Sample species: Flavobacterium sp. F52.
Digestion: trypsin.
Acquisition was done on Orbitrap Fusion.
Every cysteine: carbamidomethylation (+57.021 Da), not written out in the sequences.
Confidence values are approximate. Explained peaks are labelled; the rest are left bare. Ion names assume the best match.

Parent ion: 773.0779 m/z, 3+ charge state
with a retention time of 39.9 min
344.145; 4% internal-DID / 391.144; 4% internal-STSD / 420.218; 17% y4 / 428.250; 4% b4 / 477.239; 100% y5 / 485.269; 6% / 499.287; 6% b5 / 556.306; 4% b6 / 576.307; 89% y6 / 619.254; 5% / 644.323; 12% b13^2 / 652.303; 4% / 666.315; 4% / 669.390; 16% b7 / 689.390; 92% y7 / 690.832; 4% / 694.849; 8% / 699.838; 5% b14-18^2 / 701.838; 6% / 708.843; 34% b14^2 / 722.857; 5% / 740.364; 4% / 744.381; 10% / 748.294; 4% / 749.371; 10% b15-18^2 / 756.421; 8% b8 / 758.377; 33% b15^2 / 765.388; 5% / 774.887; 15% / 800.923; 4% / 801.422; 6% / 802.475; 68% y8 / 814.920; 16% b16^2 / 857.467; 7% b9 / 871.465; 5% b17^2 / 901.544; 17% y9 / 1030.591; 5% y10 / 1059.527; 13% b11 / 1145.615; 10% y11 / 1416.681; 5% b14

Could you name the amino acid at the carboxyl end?
Arginine, i.e. R.

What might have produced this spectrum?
{"ALKDAGLSTSDIDEVILVGGSTR": "99%"}

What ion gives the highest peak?
For m/z 477.239, the assignment is y5: the last 5 residues (GGSTR), charge 1+.

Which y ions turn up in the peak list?
y4, y5, y6, y7, y8, y9, y10 and y11.